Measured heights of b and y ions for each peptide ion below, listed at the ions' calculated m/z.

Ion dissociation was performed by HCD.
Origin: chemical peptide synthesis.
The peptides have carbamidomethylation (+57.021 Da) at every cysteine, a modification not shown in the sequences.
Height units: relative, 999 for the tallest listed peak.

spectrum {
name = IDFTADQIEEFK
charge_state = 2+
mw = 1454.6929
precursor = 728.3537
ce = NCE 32
|No.|peak_mz|abundance|Ion|
|---:|---:|---:|---:|
|1|979.47|999|y(8)+|
|2|229.12|819|b(2)+|
|3|1080.52|799|y(9)+|
|4|908.44|659|y(7)+|
|5|552.27|470|y(4)+|
|6|1227.59|410|y(10)+|
|7|294.18|390|y(2)+|
|8|1342.62|320|y(11)+|
|9|665.35|280|y(5)+|
|10|793.41|270|y(6)+|
|11|423.22|220|y(3)+|
|12|147.11|170|y(1)+|
|13|376.19|170|b(3)+|
|14|477.23|70|b(4)+|
|15|791.36|50|b(7)+|
|16|548.27|40|b(5)+|
|17|663.30|30|b(6)+|
|18|540.76|20|y(9)++|
|19|614.30|20|y(10)++|
|20|904.44|20|b(8)+|
}

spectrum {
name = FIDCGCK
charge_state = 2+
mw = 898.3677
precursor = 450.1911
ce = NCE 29
|No.|peak_mz|abundance|Ion|
|---:|---:|---:|---:|
|1|639.22|999|y(5)+|
|2|524.20|260|y(4)+|
|3|752.31|220|y(6)+|
|4|364.16|120|y(3)+|
|5|261.16|70|b(2)+|
|6|307.14|70|y(2)+|
|7|147.11|30|y(1)+|
|8|376.19|20|b(3)+|
}

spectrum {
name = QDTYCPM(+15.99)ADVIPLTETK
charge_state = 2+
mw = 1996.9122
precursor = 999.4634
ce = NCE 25
|No.|peak_mz|abundance|Ion|
|---:|---:|---:|---:|
|1|688.39|999|y(6)+|
|2|1330.69|639|y(12)+|
|3|665.85|200|y(12)++|
|4|668.23|190|b(5)+|
|5|745.87|180|y(13)++|
|6|1310.54|180|b(11)+|
|7|1490.72|150|y(13)+|
|8|508.20|110|b(4)+|
|9|801.47|110|y(7)+|
|10|345.14|90|b(3)+|
|11|1015.57|90|y(9)+|
|12|478.25|80|y(4)+|
|13|1086.60|70|y(10)+|
|14|248.16|60|y(2)+|
|15|244.09|50|b(2)+|
|16|377.20|50|y(3)+|
|17|900.54|40|y(8)+|
|18|1653.79|30|y(14)+|
|19|591.33|20|y(5)+|
|20|877.92|20|y(15)++|
|21|912.32|20|b(7)+|
|22|1197.46|20|b(10)+|
|23|1233.64|20|y(11)+|
|24|147.11|10|y(1)+|
|25|983.36|10|b(8)+|
}

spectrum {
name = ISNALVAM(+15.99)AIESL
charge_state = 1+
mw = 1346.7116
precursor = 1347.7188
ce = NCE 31
|No.|peak_mz|abundance|Ion|
|---:|---:|---:|---:|
|1|386.20|999|b(4)+|
|2|887.47|649|b(9)+|
|3|499.29|589|b(5)+|
|4|598.36|420|b(6)+|
|5|669.39|280|b(7)+|
|6|816.43|270|b(8)+|
|7|1000.55|150|b(10)+|
|8|315.17|90|b(3)+|
|9|679.33|90|y(6)+|
}

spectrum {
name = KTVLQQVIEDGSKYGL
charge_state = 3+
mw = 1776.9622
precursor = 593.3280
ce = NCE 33
|No.|peak_mz|abundance|Ion|
|---:|---:|---:|---:|
|1|698.42|999|b(6)+|
|2|797.49|904|b(7)+|
|3|349.71|620|b(6)++|
|4|868.40|578|y(8)+|
|5|739.36|547|y(7)+|
|6|624.34|463|y(6)+|
|7|285.68|431|b(5)++|
|8|570.36|410|b(5)+|
|9|442.30|399|b(4)+|
|10|480.28|273|y(4)+|
|11|981.49|252|y(9)+|
|12|132.10|210|y(1)+|
|13|329.22|168|b(3)+|
|14|399.25|168|b(7)++|
|15|567.31|168|y(5)+|
|16|189.12|147|y(2)+|
|17|910.57|137|b(8)+|
|18|352.19|95|y(3)+|
|19|230.15|63|b(2)+|
|20|312.67|32|y(6)++|
|21|606.34|32|b(11)++|
|22|1080.56|32|y(10)+|
|23|491.25|21|y(9)++|
|24|1039.61|21|b(9)+|
|25|823.94|11|b(15)++|
}

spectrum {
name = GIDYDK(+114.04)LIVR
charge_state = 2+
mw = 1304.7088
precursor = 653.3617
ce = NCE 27
|No.|peak_mz|abundance|Ion|
|---:|---:|---:|---:|
|1|1135.61|999|y(8)+|
|2|568.31|859|y(8)++|
|3|857.52|739|y(6)+|
|4|1020.58|519|y(7)+|
|5|510.80|440|y(7)++|
|6|286.14|430|b(3)+|
|7|742.49|410|y(5)+|
|8|274.19|390|y(2)+|
|9|175.12|380|y(1)+|
|10|387.27|330|y(3)+|
|11|500.36|330|y(4)+|
|12|171.11|300|b(2)+|
|13|624.85|220|y(9)++|
|14|1032.54|140|b(8)+|
|15|1131.60|120|b(9)+|
|16|919.45|110|b(7)+|
|17|429.26|80|y(6)++|
|18|806.37|80|b(6)+|
|19|564.23|60|b(5)+|
|20|449.20|40|b(4)+|
|21|371.75|20|y(5)++|
}

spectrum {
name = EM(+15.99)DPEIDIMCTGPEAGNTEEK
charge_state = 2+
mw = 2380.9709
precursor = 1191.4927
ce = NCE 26
|No.|peak_mz|abundance|Ion|
|---:|---:|---:|---:|
|1|1031.46|999|y(10)+|
|2|995.94|879|y(18)++|
|3|1423.58|789|y(13)+|
|4|1292.54|769|y(12)+|
|5|959.40|559|b(8)+|
|6|974.44|549|y(9)+|
|7|677.31|519|y(6)+|
|8|731.29|519|b(6)+|
|9|1132.51|450|y(11)+|
|10|1651.69|370|y(15)+|
|11|748.35|360|y(7)+|
|12|1090.44|290|b(9)+|
|13|846.32|240|b(7)+|
|14|618.21|200|b(5)+|
|15|1536.67|200|y(14)+|
|16|506.25|170|y(4)+|
|17|1351.52|170|b(11)+|
|18|392.11|160|b(3)+|
|19|1250.47|130|b(10)+|
|20|1053.45|120|y(19)++|
|21|276.16|110|y(2)+|
|22|405.20|100|y(3)+|
|23|620.29|100|y(5)+|
|24|147.11|80|y(1)+|
|25|277.09|80|b(2)+|
|26|1408.54|40|b(12)+|
|27|1764.78|40|y(16)+|
}